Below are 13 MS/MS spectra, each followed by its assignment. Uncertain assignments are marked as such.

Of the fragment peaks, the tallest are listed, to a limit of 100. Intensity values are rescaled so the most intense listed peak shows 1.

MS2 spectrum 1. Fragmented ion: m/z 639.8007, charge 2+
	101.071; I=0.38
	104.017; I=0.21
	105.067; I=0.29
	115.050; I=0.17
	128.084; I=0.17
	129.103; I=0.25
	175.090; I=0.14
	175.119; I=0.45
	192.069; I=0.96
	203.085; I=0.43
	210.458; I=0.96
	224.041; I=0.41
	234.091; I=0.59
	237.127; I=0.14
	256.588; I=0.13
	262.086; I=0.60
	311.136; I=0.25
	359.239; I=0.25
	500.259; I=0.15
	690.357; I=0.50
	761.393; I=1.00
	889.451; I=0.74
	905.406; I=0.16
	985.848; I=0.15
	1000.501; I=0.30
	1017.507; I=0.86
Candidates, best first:
1) SC[+71.0371]QQAAEMALR: 90%
Peak assignments:
mz,ion
761.393,y7
1017.507,y9
889.451,y8
262.086,b2
234.091,a2
690.357,y6
175.119,y1
203.085,int. MA
101.071,immonium Q
359.239,y3
500.259,y9-18^2+
175.090,int. MA-28

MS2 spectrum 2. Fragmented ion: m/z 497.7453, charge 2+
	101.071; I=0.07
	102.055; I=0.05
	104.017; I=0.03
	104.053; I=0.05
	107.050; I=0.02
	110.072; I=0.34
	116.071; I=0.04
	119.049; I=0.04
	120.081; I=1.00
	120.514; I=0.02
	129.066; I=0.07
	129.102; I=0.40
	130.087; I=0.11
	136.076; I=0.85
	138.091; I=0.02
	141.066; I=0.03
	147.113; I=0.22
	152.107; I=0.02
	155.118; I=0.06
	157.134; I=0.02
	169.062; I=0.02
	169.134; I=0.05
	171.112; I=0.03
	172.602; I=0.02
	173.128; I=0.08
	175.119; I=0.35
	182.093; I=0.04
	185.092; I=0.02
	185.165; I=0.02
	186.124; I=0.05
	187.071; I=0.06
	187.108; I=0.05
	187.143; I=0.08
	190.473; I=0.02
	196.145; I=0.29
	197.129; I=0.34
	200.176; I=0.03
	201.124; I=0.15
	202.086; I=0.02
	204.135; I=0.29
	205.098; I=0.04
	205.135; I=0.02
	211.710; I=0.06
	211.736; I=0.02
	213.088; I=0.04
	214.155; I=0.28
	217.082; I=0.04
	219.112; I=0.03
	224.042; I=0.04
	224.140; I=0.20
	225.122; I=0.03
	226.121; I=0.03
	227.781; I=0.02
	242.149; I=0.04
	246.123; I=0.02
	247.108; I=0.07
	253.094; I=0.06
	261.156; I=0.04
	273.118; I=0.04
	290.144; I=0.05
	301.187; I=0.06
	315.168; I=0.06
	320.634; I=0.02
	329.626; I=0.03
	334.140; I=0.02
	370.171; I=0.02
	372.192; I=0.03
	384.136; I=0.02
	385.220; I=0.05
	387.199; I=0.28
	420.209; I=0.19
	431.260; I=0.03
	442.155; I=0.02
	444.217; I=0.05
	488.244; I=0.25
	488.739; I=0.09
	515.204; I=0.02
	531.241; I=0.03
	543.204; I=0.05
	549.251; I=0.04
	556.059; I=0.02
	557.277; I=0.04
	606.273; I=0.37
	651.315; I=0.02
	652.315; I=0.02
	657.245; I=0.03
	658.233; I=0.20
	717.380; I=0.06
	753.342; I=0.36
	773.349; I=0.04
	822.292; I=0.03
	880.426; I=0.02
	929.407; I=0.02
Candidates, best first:
1) QLFGESEGK: 99%
Precursor mass error: -0.7 ppm
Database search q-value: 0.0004
Peak assignments:
mz,ion
120.081,immonium F
129.102,y1-18
606.273,y6
753.342,y7
204.135,y2
214.155,a2
147.113,y1
224.140,b2-18
420.209,y4
130.087,y1-17
488.739,prec-18^2+
101.071,a1
315.168,y3-18
186.124,y2-18
102.055,immonium E
187.108,y2-17
242.149,b2
549.251,y5
557.277,b5-18
773.349,b7-18
225.122,b2-17
372.192,b3-17
531.241,y5-18
334.140,int. FGE

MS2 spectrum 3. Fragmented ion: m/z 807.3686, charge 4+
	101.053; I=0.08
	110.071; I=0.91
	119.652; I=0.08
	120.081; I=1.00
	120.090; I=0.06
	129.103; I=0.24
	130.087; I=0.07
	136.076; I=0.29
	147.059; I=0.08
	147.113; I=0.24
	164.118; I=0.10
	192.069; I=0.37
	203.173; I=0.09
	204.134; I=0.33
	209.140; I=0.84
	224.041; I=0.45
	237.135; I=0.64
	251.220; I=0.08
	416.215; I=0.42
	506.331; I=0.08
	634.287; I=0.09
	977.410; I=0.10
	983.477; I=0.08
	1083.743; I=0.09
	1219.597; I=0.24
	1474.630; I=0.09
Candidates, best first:
1) HVVSEAGRPDVFFTEFTNSESYC[+71.0371]HPDGK: 60%
Peak assignments:
mz,ion
120.081,immonium F
110.071,immonium H
209.140,a2
237.135,b2
416.215,y4
204.134,y2
136.076,immonium Y
129.103,y1-18
147.113,y1
977.410,y8
130.087,y1-17

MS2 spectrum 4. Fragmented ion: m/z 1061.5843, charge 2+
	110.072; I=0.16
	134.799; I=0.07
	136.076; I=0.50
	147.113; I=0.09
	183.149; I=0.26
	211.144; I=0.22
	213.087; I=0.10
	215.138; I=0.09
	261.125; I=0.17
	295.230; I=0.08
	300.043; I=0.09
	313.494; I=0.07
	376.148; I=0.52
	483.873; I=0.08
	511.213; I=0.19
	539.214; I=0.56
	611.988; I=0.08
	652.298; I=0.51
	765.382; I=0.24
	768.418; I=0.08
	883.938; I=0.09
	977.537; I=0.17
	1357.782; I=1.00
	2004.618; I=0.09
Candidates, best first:
1) DPYYILPIVAGVATFVQQK: 90%
Precursor mass error: +1.4 ppm
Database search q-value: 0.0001
Peak assignments:
mz,ion
1357.782,y13
539.214,b4
376.148,b3
652.298,b5
136.076,immonium Y
183.149,int. LP-28
765.382,b6
211.144,int. LP
977.537,y9
261.125,int. PY
213.087,b2
147.113,y1

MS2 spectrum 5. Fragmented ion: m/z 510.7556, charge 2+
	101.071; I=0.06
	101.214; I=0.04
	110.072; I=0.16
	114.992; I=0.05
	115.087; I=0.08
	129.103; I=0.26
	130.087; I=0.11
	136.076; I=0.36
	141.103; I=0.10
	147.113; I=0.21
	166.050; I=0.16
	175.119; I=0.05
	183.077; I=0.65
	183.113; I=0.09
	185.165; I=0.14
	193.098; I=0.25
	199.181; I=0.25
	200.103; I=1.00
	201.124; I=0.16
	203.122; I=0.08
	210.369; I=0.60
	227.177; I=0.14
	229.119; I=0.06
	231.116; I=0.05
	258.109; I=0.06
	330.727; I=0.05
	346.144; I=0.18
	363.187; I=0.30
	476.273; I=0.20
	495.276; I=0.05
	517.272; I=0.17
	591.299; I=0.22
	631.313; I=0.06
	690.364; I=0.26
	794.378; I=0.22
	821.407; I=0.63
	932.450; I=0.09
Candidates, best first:
1) AQMVDISEK: 99%
Precursor mass error: +0.9 ppm
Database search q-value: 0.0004
Peak assignments:
mz,ion
200.103,b2
183.077,b2-17
821.407,y7
363.187,y3
690.364,y6
129.103,y1-18
591.299,y5
147.113,y1
476.273,y4
346.144,int. MVD
201.124,int. IS
130.087,y1-17
183.113,int. IS-18
203.122,int. MV-28
101.071,immonium Q
229.119,int. DI
231.116,int. MV

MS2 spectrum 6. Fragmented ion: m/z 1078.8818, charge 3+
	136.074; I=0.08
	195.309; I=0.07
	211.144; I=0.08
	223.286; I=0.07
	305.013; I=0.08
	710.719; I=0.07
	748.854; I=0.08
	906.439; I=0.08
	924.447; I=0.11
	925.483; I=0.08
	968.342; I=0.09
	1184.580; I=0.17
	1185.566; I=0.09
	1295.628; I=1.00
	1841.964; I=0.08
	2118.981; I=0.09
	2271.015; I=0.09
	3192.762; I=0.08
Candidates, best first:
1) RPGFHVETPYPLLFADVPEFEVSSTMIR: 60%
Peak assignments:
mz,ion
1295.628,y11
1184.580,b10
136.074,immonium Y
211.144,int. PL

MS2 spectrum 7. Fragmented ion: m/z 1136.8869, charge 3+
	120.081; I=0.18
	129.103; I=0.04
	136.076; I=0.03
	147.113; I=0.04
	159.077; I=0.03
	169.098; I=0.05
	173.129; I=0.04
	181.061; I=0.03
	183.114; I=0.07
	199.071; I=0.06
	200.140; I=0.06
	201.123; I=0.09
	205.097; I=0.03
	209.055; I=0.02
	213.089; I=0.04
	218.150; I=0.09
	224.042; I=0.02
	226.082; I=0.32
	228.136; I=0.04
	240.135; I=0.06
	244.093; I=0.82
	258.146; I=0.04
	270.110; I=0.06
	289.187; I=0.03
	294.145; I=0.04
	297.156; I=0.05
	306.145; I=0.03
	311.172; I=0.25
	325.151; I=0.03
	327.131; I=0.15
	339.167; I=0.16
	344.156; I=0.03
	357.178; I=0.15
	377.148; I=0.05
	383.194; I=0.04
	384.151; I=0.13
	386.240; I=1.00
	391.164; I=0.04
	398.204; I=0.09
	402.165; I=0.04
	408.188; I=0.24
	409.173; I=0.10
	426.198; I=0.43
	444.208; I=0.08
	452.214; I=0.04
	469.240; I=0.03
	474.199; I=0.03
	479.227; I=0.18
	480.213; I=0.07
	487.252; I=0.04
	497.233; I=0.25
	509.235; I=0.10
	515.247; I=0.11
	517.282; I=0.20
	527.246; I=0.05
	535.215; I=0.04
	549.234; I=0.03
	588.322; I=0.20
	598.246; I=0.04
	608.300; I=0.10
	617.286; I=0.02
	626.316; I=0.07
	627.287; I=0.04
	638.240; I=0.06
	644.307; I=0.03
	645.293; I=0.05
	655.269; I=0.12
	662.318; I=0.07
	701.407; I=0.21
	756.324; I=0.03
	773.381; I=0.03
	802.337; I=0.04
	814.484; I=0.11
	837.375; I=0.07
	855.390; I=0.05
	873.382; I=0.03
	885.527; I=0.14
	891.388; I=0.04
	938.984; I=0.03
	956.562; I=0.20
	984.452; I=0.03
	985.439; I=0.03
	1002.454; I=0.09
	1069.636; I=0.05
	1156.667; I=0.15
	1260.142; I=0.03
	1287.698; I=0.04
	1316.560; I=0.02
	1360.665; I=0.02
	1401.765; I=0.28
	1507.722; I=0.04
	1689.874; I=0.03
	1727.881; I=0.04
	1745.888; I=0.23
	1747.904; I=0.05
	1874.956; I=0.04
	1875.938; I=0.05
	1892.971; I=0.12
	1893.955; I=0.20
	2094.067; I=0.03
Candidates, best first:
1) ENISAFGGDPDNVTVFGESAGGMSIAALLAMPAAK: 99%
Precursor mass error: +0.3 ppm
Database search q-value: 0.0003
Peak assignments:
mz,ion
386.240,y4
244.093,b2
426.198,b4-18
226.082,b2-18
1401.765,y15
497.233,b5-18
1745.888,y19
701.407,y7
956.562,y10
517.282,y5
588.322,y6
120.081,immonium F
339.167,b3-18
357.178,b3
1156.667,y12
327.131,int. PDN
885.527,y9
1892.971,y20
515.247,b5
814.484,y8
201.123,y2-17
218.150,y2
444.208,b4
626.316,int. PDNVTV
662.318,b6
200.140,y2-18
240.135,int. PAA
270.110,int. GDP
377.148,int. FGGD
1069.636,y11
645.293,b6-17
527.246,int. PDNVT
1875.938,y20-17
169.098,int. PA
129.103,y1-18
1287.698,y13
147.113,y1
213.089,int. DP
487.252,a5
891.388,b9
228.136,int. NI
1727.881,y19-18
1874.956,y20-18
306.145,int. SAF
159.077,int. SA
644.307,b6-18
873.382,b9-18
289.187,y3
205.097,int. FG
1316.560,b13

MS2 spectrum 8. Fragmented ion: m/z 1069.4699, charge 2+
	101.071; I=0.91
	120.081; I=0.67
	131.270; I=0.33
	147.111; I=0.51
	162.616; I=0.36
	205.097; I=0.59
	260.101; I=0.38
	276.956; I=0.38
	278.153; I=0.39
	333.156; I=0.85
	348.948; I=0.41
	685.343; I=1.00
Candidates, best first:
1) GFQVADFSGHEYDPYFMK: 90%
Precursor mass error: +0.1 ppm
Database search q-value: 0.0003
Peak assignments:
mz,ion
685.343,y5
101.071,immonium Q
333.156,b3
120.081,immonium F
205.097,b2
147.111,y1
278.153,y2

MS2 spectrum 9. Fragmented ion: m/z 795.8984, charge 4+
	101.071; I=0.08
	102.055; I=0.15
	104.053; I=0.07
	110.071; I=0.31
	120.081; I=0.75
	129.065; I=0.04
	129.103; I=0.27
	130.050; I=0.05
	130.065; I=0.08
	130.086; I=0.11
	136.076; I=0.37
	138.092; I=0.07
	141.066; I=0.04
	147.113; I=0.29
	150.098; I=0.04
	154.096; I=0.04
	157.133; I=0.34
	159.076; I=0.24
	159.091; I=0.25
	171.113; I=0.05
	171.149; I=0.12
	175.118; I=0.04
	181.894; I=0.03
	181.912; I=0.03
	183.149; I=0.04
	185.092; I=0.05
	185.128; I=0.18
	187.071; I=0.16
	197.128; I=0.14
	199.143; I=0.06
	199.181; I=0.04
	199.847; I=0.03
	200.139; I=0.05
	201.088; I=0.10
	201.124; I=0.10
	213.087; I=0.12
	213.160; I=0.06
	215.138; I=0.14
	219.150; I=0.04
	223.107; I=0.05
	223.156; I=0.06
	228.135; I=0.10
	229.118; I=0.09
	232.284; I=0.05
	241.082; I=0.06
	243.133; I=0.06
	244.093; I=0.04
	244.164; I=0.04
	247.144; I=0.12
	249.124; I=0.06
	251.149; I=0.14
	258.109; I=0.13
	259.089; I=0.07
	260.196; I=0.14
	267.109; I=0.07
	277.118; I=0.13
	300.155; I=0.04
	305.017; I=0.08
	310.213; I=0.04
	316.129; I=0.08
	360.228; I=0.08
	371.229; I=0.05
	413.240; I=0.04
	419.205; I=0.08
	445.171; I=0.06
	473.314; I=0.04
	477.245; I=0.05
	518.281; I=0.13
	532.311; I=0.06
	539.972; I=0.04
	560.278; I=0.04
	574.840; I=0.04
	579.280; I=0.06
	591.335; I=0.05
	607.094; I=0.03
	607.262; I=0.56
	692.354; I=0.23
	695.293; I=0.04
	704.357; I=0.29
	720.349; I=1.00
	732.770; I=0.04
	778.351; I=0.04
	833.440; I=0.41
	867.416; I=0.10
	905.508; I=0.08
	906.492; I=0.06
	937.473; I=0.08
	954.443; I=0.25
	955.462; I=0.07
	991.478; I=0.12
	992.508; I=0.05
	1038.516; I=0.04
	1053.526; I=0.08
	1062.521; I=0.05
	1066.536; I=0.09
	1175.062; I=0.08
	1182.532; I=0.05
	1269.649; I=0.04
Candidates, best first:
1) RFDGMIITGAPIEHLAFEEVSYWEELK: 90%
Precursor mass error: +0.2 ppm
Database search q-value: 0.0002
Peak assignments:
mz,ion
720.349,b6
120.081,immonium F
607.262,b5
833.440,b7
136.076,immonium Y
157.133,int. LA-28
110.071,immonium H
704.357,y5
147.113,y1
129.103,y1-18
954.443,y7
159.091,immonium W
159.076,int. TG
692.354,b13-18^2+
185.128,int. LA
102.055,immonium E
197.128,int. IT-18
260.196,y2
215.138,int. IT
251.149,int. HL
277.118,int. FE
518.281,y4
991.478,b18-17^2+
130.086,y1-17
867.416,y6
201.124,int. EV-28
229.118,int. EV
101.071,int. GA-28
316.129,int. WE
419.205,b3
1053.526,y8
104.053,immonium M
267.109,int. EH
445.171,int. WEE
243.133,int. IE
223.156,int. HL-28
249.124,int. FE-28
477.245,int. PIEH
371.229,y3-18
1062.521,b10
129.065,int. GA
141.066,int. TG-18

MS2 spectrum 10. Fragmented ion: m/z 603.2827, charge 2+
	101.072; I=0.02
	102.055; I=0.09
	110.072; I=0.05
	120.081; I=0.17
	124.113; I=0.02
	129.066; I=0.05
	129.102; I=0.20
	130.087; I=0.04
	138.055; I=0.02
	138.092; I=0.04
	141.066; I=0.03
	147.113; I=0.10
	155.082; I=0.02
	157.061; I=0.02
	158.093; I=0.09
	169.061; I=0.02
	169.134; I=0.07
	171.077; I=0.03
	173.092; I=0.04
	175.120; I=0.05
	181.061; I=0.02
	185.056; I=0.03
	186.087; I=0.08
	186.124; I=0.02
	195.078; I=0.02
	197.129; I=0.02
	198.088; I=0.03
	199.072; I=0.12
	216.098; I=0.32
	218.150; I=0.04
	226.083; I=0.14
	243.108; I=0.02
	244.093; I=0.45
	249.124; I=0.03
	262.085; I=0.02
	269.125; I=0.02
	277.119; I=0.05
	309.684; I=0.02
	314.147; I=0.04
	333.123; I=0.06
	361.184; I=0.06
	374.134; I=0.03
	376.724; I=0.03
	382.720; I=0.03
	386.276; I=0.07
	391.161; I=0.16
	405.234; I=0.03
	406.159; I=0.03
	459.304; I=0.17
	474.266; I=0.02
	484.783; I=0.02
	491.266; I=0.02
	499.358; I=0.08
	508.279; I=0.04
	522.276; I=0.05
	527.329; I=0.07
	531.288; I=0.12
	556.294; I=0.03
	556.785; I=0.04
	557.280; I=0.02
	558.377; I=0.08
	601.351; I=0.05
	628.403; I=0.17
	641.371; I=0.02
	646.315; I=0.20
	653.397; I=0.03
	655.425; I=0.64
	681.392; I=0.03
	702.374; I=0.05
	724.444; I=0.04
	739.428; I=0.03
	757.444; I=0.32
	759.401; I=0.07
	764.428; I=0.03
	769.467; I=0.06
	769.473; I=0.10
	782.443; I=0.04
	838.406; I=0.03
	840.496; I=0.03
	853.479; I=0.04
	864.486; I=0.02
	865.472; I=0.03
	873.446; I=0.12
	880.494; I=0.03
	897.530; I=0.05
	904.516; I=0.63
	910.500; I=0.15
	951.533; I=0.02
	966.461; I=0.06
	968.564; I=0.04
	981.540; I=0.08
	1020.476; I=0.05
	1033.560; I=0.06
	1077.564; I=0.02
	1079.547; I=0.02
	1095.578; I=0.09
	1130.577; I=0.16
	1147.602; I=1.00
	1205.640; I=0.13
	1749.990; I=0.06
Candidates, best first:
1) NAM(ox)NIDGLGER: 90%
Precursor mass error: +0.2 ppm
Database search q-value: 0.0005
Peak assignments:
mz,ion
646.315,y6
873.446,y8
531.288,y5
102.055,immonium E
158.093,a2
186.087,b2
759.401,y7
333.123,b3
361.184,y3
175.120,y1
1020.476,y9
838.406,b9-64
474.266,y4
269.125,b3-64
169.061,b2-17

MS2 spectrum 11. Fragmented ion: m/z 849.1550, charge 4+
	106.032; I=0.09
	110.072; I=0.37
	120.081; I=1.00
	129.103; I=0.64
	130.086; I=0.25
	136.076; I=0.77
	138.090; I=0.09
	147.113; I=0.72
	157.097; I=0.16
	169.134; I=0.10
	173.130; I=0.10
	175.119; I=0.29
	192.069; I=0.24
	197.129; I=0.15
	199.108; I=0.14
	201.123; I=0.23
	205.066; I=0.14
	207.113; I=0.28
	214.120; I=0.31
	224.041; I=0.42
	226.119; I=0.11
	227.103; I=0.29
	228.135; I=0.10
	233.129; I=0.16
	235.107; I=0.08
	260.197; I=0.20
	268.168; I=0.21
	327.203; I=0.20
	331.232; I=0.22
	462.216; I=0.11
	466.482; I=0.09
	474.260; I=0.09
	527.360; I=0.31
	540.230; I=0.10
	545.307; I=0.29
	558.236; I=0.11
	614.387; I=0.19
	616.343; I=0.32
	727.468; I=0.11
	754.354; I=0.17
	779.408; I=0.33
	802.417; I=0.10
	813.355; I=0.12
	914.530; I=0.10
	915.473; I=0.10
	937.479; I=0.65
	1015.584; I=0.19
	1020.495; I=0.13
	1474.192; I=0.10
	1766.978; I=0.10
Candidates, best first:
1) VNLIGEHTDYNGGHVFPC[+71.0371]ALTM[+15.9949]GTYAAVAER: 90%
Peak assignments:
mz,ion
120.081,immonium F
136.076,immonium Y
937.479,y9
110.072,immonium H
779.408,y7
616.343,y6
214.120,b2
545.307,y5
175.119,y1
207.113,int. YA-28
327.203,b3
754.354,b14^2+
205.066,int. M[+15.9949]G
228.135,int. NL
235.107,int. YA

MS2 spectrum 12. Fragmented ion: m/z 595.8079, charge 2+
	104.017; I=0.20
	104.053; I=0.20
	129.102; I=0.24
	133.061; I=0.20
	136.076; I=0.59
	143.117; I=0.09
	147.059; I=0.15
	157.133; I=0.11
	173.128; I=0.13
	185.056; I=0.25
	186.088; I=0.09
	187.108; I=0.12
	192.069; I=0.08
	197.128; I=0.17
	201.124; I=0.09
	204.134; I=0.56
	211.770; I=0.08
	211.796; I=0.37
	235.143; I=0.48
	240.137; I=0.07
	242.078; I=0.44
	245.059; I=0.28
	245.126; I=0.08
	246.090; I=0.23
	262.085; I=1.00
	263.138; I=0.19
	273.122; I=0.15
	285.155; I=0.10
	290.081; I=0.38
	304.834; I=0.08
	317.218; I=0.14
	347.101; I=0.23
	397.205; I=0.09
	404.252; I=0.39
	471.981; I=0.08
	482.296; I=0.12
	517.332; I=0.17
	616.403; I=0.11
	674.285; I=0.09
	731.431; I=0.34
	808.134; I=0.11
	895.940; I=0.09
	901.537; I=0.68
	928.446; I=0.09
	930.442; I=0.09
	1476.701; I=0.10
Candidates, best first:
1) DC[+71.0371]GLDVISIGK: 90%
Peak assignments:
mz,ion
262.085,a2
901.537,y9
204.134,y2
404.252,y4
290.081,b2
731.431,y7
129.102,y1-18
347.101,b3
517.332,y5
317.218,y3
173.128,int. IS-28
187.108,y2-17
616.403,y6
674.285,b6
201.124,int. IS

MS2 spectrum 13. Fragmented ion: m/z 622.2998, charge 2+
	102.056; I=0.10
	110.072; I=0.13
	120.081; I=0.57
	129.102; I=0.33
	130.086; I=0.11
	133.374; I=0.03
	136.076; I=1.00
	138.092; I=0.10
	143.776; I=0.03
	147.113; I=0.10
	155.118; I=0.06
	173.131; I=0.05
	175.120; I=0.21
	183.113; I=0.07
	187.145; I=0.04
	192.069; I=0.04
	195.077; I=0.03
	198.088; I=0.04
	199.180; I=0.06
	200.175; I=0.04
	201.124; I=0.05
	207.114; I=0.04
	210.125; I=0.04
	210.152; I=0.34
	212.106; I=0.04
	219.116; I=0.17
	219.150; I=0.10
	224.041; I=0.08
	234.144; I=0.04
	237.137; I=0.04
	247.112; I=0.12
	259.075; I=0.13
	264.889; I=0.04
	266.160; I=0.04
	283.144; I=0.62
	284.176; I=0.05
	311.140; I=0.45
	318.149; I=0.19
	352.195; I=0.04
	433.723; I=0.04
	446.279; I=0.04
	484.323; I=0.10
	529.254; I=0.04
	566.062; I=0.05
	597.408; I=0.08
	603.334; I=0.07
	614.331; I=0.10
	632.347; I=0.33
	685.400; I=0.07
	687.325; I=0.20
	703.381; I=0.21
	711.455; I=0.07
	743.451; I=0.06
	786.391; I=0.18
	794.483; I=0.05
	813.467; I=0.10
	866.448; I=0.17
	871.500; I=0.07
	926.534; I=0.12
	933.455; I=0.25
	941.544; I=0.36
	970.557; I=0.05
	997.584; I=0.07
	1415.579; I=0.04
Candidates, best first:
1) FYFVSAC[+71.0371]AHK: 90%
Peak assignments:
mz,ion
136.076,immonium Y
283.144,a2
120.081,immonium F
311.140,b2
129.102,y1-18
933.455,y8
687.325,y6
786.391,y7
110.072,immonium H
130.086,y1-17
147.113,y1
284.176,y2
529.254,y4
266.160,y2-18

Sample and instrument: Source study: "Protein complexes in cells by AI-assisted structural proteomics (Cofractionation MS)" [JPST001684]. Organism of origin: Bacillus subtilis subsp. subtilis str. 168. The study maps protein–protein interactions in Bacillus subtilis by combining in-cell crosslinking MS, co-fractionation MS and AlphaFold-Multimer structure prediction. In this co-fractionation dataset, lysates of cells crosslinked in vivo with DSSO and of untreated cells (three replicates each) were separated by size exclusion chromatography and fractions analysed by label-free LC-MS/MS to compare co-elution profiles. The peptides come from proteins digested with trypsin. Acquisition was done on Q Exactive.